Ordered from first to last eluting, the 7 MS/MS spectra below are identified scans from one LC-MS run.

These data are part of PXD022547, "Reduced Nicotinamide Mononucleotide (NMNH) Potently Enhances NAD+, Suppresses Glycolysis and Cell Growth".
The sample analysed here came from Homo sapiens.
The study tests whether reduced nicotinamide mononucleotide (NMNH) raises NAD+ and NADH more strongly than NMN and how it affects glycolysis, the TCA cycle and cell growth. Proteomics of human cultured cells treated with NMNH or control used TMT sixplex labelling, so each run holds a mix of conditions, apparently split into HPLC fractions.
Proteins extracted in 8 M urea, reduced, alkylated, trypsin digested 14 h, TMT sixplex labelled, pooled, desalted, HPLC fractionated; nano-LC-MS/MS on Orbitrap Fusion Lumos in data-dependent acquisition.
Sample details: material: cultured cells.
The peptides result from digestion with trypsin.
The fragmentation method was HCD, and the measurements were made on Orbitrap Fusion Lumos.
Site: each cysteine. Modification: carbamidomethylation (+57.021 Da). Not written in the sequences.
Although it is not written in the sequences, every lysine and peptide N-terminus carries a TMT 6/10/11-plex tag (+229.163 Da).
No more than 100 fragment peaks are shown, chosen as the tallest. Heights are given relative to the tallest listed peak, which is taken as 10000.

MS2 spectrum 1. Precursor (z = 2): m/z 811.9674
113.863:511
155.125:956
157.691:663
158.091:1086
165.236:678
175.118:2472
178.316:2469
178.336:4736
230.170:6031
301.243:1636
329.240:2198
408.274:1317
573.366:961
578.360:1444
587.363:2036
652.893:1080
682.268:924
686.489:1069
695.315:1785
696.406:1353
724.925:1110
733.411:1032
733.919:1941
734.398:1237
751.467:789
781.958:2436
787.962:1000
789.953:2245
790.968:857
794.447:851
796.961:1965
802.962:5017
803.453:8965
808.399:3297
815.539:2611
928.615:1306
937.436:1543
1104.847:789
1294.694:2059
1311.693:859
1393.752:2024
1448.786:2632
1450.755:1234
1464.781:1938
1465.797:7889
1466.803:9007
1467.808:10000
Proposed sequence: VKEIGSTMSGR
P(correct): 99%
Identified fragments: 175.12 is y1, 695.32 is y7, 808.40 is y8, 937.44 is y9, 1294.69 is y10, 329.24 is b1, 686.49 is b2, 815.54 is b3, 928.62 is b4, 587.36 is b7(2+), 652.89 is b8(2+), 696.41 is b9(2+), 724.93 is b10(2+), 158.09 is y1-NH3, 578.36 is b7-H2O(2+), 301.24 is a1, 802.96 is parent-H2O(2+), 803.45 is parent-NH3(2+), 230.17 is cleaved tag

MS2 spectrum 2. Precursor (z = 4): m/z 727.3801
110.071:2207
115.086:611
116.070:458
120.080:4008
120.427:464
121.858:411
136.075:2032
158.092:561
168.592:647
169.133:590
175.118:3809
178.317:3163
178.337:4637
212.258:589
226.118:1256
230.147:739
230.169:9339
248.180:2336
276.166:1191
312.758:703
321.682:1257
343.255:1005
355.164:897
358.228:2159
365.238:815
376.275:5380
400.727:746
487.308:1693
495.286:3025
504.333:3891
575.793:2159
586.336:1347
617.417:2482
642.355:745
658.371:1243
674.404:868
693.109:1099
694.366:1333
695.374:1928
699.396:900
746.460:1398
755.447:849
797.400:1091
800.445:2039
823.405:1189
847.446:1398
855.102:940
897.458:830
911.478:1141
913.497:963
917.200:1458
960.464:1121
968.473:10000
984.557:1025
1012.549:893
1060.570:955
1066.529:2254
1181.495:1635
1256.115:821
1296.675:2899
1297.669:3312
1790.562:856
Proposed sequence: QHFISFDTDRSGTVDPQELQK
P(correct): 90%
Identified fragments: 376.28 is y1, 504.33 is y2, 617.42 is y3, 746.46 is y4, 358.23 is b1, 495.29 is b2, 642.36 is b3, 321.68 is b3(2+), 968.47 is b15(2+), 487.31 is y2-NH3, 110.07 is immonium H, 120.08 is immonium F, 230.17 is cleaved tag

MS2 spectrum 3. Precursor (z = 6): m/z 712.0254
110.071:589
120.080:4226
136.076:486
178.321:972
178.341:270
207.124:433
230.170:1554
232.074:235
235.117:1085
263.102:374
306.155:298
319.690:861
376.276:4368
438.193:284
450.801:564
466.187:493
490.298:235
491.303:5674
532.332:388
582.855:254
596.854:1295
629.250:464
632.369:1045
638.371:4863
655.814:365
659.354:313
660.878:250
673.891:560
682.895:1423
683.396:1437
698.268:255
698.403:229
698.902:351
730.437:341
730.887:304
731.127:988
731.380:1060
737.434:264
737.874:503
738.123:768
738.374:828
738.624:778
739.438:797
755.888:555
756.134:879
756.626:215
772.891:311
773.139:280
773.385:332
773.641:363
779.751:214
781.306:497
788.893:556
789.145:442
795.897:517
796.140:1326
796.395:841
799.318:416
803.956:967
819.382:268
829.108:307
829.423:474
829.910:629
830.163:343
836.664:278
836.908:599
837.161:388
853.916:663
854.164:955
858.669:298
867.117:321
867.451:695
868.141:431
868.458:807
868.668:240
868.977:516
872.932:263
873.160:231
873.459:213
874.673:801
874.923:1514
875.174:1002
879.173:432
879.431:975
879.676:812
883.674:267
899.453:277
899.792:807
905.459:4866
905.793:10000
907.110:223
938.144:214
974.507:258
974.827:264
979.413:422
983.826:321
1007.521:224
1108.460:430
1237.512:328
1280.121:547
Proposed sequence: LAKEYEATLEECCAKDDPHACYSTVFDK
P(correct): 90%
Identified fragments: 376.28 is y1, 491.30 is y2, 638.37 is y3, 319.69 is y3(2+), 737.43 is y4, 450.80 is b4(2+), 532.33 is b5(2+), 596.85 is b6(2+), 632.37 is b7(2+), 682.90 is b8(2+), 739.44 is b9(2+), 803.96 is b10(2+), 867.12 is b16(3+), 905.46 is b17(3+), 673.89 is b8-H2O(2+), 730.44 is b9-H2O(2+), 306.16 is internal PHA, 466.19 is internal PHAC, 629.25 is internal PHACY, 659.35 is internal AKDD, 110.07 is immonium H, 120.08 is immonium F, 136.08 is immonium Y, 230.17 is cleaved tag, 683.40 is b8(2+)+i, 867.45 is b16(3+)+i, 905.79 is b17(3+)+i

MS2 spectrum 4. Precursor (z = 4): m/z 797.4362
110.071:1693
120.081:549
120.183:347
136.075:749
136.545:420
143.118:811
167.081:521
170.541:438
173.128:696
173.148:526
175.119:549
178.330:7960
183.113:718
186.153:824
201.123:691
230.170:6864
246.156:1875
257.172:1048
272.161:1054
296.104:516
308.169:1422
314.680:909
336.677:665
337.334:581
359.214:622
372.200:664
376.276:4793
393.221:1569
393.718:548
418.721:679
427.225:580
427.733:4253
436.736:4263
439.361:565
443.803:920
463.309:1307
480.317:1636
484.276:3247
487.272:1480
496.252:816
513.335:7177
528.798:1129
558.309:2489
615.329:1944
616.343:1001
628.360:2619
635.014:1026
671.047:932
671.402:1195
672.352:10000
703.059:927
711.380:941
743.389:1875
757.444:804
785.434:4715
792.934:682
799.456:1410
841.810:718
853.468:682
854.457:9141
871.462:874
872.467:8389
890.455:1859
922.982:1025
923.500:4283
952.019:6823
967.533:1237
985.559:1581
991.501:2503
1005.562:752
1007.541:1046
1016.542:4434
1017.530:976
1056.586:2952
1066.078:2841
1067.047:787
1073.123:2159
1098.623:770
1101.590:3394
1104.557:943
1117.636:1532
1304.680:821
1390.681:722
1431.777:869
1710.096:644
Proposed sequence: EAGAGGLSIAVEGPSKAEITFDDHK
P(correct): 99%
Identified fragments: 376.28 is y1, 513.34 is y2, 257.17 is y2(2+), 628.36 is y3, 314.68 is y3(2+), 743.39 is y4, 372.20 is y4(2+), 890.46 is y5, 991.50 is y6, 496.25 is y6(2+), 1304.68 is y9, 923.50 is y12(2+), 952.02 is y13(2+), 635.01 is y13(3+), 1016.54 is y14(2+), 1066.08 is y15(2+), 1101.59 is y16(2+), 359.21 is b1, 487.27 is b3, 558.31 is b4, 615.33 is b5, 672.35 is b6, 785.43 is b7, 872.47 is b8, 985.56 is b9, 1056.59 is b10, 1098.62 is b19(2+), 1007.54 is y14-H2O(2+), 854.46 is b8-H2O, 967.53 is b9-H2O, 757.44 is a7, 792.93 is parent-H2O(4+), 173.13 is internal LS-CO, 183.11 is internal LS-H2O, 201.12 is internal LS, 272.16 is internal SIA, 110.07 is immonium H, 120.08 is immonium F, 230.17 is cleaved tag

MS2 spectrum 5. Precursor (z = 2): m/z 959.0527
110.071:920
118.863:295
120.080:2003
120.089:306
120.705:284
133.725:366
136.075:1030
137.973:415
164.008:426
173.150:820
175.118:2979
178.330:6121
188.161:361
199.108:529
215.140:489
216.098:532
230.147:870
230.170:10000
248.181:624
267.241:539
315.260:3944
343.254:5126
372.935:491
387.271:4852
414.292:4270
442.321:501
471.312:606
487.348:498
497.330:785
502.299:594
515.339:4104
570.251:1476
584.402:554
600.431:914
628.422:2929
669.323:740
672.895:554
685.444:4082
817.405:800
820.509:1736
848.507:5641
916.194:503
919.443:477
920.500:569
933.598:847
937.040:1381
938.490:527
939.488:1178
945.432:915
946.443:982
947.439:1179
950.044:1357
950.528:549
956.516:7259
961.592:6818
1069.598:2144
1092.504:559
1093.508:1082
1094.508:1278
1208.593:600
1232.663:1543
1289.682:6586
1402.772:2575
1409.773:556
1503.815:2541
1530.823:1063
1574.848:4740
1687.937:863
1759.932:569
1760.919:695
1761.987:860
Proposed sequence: IATLGYLPTQQDVLR
P(correct): 99%
Identified fragments: 175.12 is y1, 387.27 is y3, 502.30 is y4, 956.52 is y8, 1069.60 is y9, 1232.66 is y10, 1289.68 is y11, 1402.77 is y12, 1503.82 is y13, 1574.85 is y14, 343.25 is b1, 414.29 is b2, 515.34 is b3, 628.42 is b4, 685.44 is b5, 848.51 is b6, 961.59 is b7, 1530.82 is b12, 939.49 is y8-NH3, 497.33 is b3-H2O, 315.26 is a1, 487.35 is a3, 600.43 is a4, 820.51 is a6, 933.60 is a7, 950.04 is parent-H2O(2+), 199.11 is internal PT, 215.14 is internal TL, 570.25 is internal PTQQD, 669.32 is internal PTQQDV, 136.08 is immonium Y, 230.17 is cleaved tag

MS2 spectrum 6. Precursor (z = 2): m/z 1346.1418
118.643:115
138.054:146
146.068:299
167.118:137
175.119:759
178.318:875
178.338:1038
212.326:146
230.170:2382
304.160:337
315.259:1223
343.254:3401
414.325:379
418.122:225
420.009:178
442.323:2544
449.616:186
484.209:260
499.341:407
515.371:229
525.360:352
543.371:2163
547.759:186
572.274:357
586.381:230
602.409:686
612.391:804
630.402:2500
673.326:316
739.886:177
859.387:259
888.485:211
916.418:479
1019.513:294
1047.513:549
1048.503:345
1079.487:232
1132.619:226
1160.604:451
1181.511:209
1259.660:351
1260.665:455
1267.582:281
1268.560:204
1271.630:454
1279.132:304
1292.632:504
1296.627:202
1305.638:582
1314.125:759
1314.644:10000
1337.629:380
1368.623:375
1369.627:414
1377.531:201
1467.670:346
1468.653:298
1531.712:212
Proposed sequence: LVTSPCCIVTSTYGWTANM[+15.9949]ER
P(correct): 90%
Identified fragments: 175.12 is y1, 304.16 is y2, 343.25 is b1, 442.32 is b2, 543.37 is b3, 630.40 is b4, 1047.51 is b7, 1160.60 is b8, 1259.66 is b9, 572.27 is y5-CH4SO, 673.33 is y6-CH4SO, 1079.49 is y9-CH4SO, 1368.62 is y12-CH4SO, 525.36 is b3-H2O, 612.39 is b4-H2O, 315.26 is a1, 414.33 is a2, 515.37 is a3, 602.41 is a4, 1337.63 is parent-NH3(2+), 418.12 is internal PCC, 230.17 is cleaved tag, 1260.67 is b9+i, 1369.63 is y12-CH4SO+i

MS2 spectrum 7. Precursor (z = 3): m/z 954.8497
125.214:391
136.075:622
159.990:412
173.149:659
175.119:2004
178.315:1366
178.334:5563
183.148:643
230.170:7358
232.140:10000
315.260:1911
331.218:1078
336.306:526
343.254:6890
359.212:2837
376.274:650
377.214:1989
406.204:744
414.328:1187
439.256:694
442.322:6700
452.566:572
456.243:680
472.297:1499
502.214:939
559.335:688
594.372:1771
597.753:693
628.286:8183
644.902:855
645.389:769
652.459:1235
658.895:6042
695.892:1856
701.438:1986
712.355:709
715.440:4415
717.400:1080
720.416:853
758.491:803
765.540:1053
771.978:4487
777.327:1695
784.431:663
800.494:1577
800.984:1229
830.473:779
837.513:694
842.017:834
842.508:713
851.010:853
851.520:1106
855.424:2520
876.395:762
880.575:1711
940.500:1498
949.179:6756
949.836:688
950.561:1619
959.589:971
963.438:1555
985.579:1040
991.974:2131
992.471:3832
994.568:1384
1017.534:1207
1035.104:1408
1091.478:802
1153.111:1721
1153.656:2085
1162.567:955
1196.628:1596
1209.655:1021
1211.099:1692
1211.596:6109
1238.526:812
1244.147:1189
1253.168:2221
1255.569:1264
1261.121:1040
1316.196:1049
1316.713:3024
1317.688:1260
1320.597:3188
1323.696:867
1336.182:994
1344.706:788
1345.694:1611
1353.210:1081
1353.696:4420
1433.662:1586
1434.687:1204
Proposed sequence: ELSGTIKEILGTAQSVGCNVDGR
P(correct): 99%
Identified fragments: 175.12 is y1, 232.14 is y2, 777.33 is y7, 876.40 is y8, 963.44 is y9, 1091.48 is y10, 1320.60 is y13, 1433.66 is y14, 359.21 is b1, 472.30 is b2, 559.34 is b3, 717.40 is b5, 830.47 is b6, 594.37 is b7(2+), 658.90 is b8(2+), 715.44 is b9(2+), 771.98 is b10(2+), 800.49 is b11(2+), 851.01 is b12(2+), 950.56 is b14(2+), 1316.20 is b21(2+), 1344.71 is b22(2+), 1244.15 is y22-NH3(2+), 842.02 is b12-H2O(2+), 842.51 is b12-NH3(2+), 985.58 is b15-NH3(2+), 1035.10 is b16-NH3(2+), 1336.18 is b22-NH3(2+), 331.22 is a1, 949.18 is parent-NH3(3+), 701.44 is internal TIKE, 230.17 is cleaved tag, 851.52 is b12(2+)+i